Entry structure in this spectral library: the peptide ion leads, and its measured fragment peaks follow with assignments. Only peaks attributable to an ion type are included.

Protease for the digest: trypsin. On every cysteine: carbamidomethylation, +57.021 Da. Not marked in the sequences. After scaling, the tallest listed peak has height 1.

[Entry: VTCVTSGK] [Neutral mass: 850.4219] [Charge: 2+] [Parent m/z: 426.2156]
147.112 0.05 y1 / 173.128 0.29 a2 / 201.121 0.55 b2 /
204.132 0.12 y2 / 291.164 0.22 y3 / 343.142 0.18 b3-H2O /
361.153 0.09 b3 / 374.204 0.04 y4-H2O / 392.215 0.66 y4 /
417.209 0.16 p-H2O++ / 491.284 0.45 y5 / 633.308 0.09 y6-H2O /
634.281 0.07 y6-NH3 / 651.315 0.15 y6 / 734.343 0.04 y7-H2O /
752.356 0.23 y7 / 851.426 1.00 p
END
Posterior probability: 0.99

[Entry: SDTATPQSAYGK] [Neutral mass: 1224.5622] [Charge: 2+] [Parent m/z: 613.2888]
101.071 0.10 imm(Q) / 129.102 0.22 y1-H2O / 130.086 0.05 y1-NH3 /
136.077 0.04 imm(Y) / 147.113 0.18 y1 / 155.081 0.05 TA-H2O internal /
173.092 0.19 TA internal / 203.066 0.26 b2 / 204.134 0.16 y2 /
226.118 0.10 PQ internal / 256.128 0.05 TAT-H2O internal / 274.138 0.03 TAT internal /
286.103 0.31 b3-H2O / 304.112 0.27 b3 / 357.141 0.16 b4-H2O /
367.196 0.12 y3 / 375.149 0.04 b4 / 375.691 0.12 y7++ /
417.210 0.05 y8-H2O++ / 438.234 0.04 y4 / 458.190 0.06 b5-H2O /
503.251 0.05 y10-H2O++ / 525.263 0.17 y5 / 636.294 0.05 y6-NH3 /
750.378 1.00 y7 / 851.423 0.25 y8 / 922.464 0.12 y9
END
Posterior probability: 0.99

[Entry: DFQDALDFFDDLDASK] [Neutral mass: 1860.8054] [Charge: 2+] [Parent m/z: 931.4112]
129.103 0.02 y1-H2O / 130.087 0.05 y1-NH3 / 147.113 0.03 y1 /
187.072 0.03 DA internal / 229.119 0.03 LD internal / 234.145 0.13 y2 /
235.108 0.69 a2 / 244.093 0.26 QD internal / 263.104 0.23 b2 /
276.134 0.15 FQ internal / 300.154 0.05 DAL internal / 305.182 0.18 y3 /
315.130 0.14 QDA internal / 344.143 0.04 DDL internal / 373.153 0.04 b3-H2O /
391.161 0.22 b3 / 415.185 0.06 DALD internal / 420.209 0.28 y4 /
506.190 0.29 b4 / 525.195 0.04 DFFD internal / 533.294 0.13 y5 /
577.222 0.30 b5 / 648.320 0.06 y6 / 690.309 0.14 b6 /
763.347 0.36 y7 / 910.416 0.43 y8 / 1057.486 0.56 y9 /
1172.514 1.00 y10 / 1285.597 0.62 y11 / 1356.622 0.23 y12 /
1471.667 0.23 y13
END
Posterior probability: 0.99